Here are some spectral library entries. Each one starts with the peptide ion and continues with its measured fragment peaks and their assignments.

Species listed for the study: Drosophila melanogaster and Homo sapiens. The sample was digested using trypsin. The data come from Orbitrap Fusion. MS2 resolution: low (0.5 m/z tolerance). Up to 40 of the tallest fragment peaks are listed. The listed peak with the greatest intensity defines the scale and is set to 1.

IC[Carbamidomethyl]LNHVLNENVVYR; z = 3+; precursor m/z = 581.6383
[120.2,0.194];[129.1,0.243];[131.1,0.195];[136.1,0.480] "imm(Y)";[147.1,0.176];[172.1,0.253];[175.1,0.207] "y1";[185.1,0.193];[200.1,0.244];[217.1,1.000];
[218.1,0.232];[245.1,0.265];[246.1,0.234];[249.2,0.306];[274.1,0.226] "b2";[365.2,0.227];[437.2,0.435] "y3";[464.2,0.225];[536.2,0.219] "y4";[572.4,0.185];
[573.4,0.176];[596.3,0.181];[622.0,0.212] "y10 2+";[638.3,0.185] "b5";[650.3,0.332] "y5";[670.3,0.217] "y11-NH3 2+ or y11-H2O 2+";[687.4,0.182];[735.4,0.191] "y12 2+";[737.3,0.237] "b6";[806.7,0.182];
[807.4,0.275];[815.5,0.430] "y13 2+";[816.4,0.384];[885.4,0.207];[893.4,0.262] "y7";[917.4,0.592];[918.4,0.515];[964.4,0.256] "b8";[1006.4,0.396] "y8";[1007.4,0.326]
Confidence: confident